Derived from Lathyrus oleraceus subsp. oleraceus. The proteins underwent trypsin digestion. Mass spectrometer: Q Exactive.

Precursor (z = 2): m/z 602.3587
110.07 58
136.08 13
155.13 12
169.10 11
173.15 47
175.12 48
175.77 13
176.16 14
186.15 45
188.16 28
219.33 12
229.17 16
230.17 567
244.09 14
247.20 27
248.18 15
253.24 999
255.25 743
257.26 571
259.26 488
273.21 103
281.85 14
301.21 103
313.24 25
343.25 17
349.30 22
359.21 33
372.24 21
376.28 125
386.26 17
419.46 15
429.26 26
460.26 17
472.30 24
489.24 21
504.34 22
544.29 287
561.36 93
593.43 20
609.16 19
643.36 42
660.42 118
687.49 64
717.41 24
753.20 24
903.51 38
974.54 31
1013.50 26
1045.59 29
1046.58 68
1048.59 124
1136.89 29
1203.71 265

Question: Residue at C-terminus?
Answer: Lysine, K.

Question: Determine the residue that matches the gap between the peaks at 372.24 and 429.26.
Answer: The difference is 57.02, which corresponds to glycine (G), residue mass 57.02.

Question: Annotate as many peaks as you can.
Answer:
376.28 → y1 +K[TMT6plex]
504.34 → y2 +Q
561.36 → y3 +G
660.42 → y4 +V
903.51 → y7 +AGD
301.21 → b1 +[TMT6plex]-A
372.24 → b2 +A
429.26 → b3 +G
544.29 → b4 +D
643.36 → b5 +V
273.21 → a1
1203.71 → prec
230.17 → tag ion

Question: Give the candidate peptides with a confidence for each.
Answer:
1. [TMT6plex]-AAGDVGQK[TMT6plex] 0.99

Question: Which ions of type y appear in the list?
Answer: y1, y2, y3, y4 and y7.

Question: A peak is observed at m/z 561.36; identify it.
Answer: m/z 561.36 represents y3, namely the last 3 residues (GQK), charge 1+.

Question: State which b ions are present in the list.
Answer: b1, b2, b3, b4 and b5.